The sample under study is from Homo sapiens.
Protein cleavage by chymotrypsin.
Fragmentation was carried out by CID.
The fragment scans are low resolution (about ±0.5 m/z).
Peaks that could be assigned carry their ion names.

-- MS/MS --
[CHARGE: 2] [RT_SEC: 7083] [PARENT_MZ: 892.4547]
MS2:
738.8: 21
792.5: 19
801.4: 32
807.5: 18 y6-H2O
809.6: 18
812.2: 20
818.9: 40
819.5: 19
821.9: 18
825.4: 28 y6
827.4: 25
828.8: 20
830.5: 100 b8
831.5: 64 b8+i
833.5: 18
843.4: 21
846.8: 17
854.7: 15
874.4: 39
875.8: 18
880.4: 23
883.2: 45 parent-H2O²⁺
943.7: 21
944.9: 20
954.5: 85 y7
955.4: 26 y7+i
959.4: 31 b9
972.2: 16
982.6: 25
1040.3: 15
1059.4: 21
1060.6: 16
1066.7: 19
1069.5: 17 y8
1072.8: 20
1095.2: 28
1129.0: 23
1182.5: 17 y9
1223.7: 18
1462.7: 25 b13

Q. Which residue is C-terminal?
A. Phenylalanine, written F.

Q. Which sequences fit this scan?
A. SRASSIIDELFQDRF
P(correct): 99%

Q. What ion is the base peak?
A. m/z 830.5 is labelled b8, which refers to the first 8 residues (SRASSIID), charge 1+.